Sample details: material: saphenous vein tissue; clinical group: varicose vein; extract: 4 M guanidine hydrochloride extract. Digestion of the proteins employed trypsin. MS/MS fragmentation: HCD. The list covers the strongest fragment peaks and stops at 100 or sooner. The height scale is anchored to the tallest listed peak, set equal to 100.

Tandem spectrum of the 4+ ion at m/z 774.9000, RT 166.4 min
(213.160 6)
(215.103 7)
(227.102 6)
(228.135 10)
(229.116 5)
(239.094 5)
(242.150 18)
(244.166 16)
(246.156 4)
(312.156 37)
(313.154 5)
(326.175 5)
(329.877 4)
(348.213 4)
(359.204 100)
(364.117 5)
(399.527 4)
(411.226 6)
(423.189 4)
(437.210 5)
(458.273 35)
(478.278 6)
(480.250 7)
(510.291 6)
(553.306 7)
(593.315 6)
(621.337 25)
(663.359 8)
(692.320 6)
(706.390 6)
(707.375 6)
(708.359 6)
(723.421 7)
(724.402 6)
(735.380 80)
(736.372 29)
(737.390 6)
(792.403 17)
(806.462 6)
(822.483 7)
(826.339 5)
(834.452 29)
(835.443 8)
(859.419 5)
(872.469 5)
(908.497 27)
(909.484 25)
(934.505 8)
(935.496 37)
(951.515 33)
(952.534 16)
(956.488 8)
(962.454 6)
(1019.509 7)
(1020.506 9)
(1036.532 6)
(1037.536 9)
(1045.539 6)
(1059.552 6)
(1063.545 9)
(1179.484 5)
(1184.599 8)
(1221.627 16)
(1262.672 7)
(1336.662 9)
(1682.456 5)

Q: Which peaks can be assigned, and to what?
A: 359.20 -> y3 | 458.27 -> y4 | 621.34 -> y5 | 735.38 -> y6 | 834.45 -> y7 | 935.50 -> y8 | 1063.55 -> y9 | 1221.63 -> y11 | 1336.66 -> y12 | 553.31 -> b5 | 723.42 -> b7 | 822.48 -> b8 | 951.52 -> b9 | 1262.67 -> b12 | 1045.54 -> y9-H2O | 859.42 -> y16-H2O²⁺ | 593.32 -> b6-NH3 | 706.39 -> b7-NH3 | 934.51 -> b9-NH3 | 213.16 -> internal LV | 215.10 -> internal VD | 227.10 -> internal EP | 229.12 -> internal VE | 312.16 -> internal PVD | 411.23 -> internal PVDV | 510.29 -> internal PVDVV

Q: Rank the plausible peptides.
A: (+43.01)-VQGPKGLVEPVDVVDNADGTQTVNYVPSR
Estimated probability: 90%
Runners-up: -

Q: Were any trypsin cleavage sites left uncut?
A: 1 altogether: after K5.